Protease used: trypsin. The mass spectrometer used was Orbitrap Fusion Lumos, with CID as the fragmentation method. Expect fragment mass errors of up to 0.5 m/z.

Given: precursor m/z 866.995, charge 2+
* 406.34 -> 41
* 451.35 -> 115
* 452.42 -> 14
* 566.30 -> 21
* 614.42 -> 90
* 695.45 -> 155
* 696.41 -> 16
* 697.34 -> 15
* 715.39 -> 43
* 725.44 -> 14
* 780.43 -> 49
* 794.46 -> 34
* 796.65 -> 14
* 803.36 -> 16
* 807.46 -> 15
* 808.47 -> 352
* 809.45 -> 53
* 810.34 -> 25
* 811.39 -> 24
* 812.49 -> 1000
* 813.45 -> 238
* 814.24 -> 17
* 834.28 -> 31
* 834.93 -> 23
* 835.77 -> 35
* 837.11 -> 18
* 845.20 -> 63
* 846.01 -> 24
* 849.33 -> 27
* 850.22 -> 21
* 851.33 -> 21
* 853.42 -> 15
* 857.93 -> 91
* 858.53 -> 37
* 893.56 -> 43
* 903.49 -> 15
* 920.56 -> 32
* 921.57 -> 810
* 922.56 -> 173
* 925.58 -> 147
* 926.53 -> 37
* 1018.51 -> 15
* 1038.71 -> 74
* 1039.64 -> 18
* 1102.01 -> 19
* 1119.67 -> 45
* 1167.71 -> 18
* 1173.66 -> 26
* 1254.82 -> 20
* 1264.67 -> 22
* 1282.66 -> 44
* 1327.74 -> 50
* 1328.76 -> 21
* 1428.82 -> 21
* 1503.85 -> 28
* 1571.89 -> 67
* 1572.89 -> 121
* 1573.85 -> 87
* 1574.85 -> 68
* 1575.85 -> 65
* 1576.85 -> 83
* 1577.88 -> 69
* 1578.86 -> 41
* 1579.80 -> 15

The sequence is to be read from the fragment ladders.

The precursor's neutral mass is 1731.975 Da, given m/z 866.995 and charge 2+.

Start at 19.018 (water plus a proton) and follow the y series from the C-terminus:
y1 451.35: +432.33 = K(+304.21)
y2 614.42: +163.07 = Y
y3 715.39: +100.97 = T
y4 812.49: +97.10 = P
y5 925.58: +113.09 = L/I
y6 1038.71: +113.13 = L/I
y8 1327.74: +289.03 = possibly C(+57.02) + E (order not shown)
Between the last y ion and the whole peptide (MH+): 405.24 = T with the terminal +304.21

b ions in order from the N-terminus, measured from a proton (1.007):
b1 406.34: +405.33 = T with the terminal +304.21
b2 566.30: +159.96 = C(+57.02)
b3 695.45: +129.15 = E
b4 808.47: +113.02 = L/I
b5 921.57: +113.10 = L/I
b7 1119.67: +198.10 = possibly P + T, or V + V (order not shown)
b8 1282.66: +162.99 = Y
Interval from the last b ion to the full peptide (MH+ less H2O): 432.31 = K(+304.21)

Peptide match [+304.2071]-TC[+57.0215]ELLPTYK[+304.2071]; calc. mass 1731.973 Da. These steps cannot tell L from I.

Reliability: confident
Marked peaks:
812.49  y4
921.57  b5
808.47  b4
813.45  y4 iso1
922.56  b5 iso1
695.45  b3
925.58  y5
451.35  y1
857.93  prec-H2O++
614.42  y2
1038.71  y6
809.45  b4 iso1
1327.74  y8
780.43  a4
1119.67  b7
1282.66  b8
893.56  a5
715.39  y3
406.34  b1
926.53  y5 iso1
794.46  y4-H2O
1264.67  b8-H2O
566.30  b2
1328.76  y8 iso1
1039.64  y6 iso1
696.41  b3 iso1
903.49  b5-H2O
452.42  y1 iso1